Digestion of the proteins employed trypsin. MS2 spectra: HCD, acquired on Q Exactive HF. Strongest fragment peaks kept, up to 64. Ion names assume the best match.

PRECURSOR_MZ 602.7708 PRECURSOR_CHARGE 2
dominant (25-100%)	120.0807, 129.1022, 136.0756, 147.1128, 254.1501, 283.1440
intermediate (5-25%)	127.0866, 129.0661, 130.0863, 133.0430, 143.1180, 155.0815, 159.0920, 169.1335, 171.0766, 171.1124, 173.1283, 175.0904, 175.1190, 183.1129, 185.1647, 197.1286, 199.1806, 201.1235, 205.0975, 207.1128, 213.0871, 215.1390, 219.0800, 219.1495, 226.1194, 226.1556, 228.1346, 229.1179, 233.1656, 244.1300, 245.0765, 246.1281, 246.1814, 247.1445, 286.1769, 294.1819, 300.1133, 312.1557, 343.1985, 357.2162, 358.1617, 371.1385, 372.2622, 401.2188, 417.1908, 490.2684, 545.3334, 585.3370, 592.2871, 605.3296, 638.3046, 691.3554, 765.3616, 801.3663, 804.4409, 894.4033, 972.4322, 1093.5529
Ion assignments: 147.1128 [y1 +K] | 294.1819 [y2 +F] | 605.3296 [y5 +PDV] | 765.3616 [y6 +C(+57.02)] | 894.4033 [y7 +E] | 129.1022 [y1-18] | 130.0863 [y1-17] | 490.2684 [y4-18] | 246.1281 [y4-17^2+] | 283.1440 [a2] | 312.1557 [PDV internal] | 120.0807 [imm. F] | 133.0430 [imm. C(cam)] | 136.0756 [imm. Y]
Suggested sequence: FYEC(+57.02)PDVFK
Match probability: 99%
Modifications: carbamidomethylation on C4; Formula: C57H77N11O16S; Matched intensity: 42%; Bonds covered: 5 of 8; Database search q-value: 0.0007; Stretches of unproven order: F1-Y2, P5-V7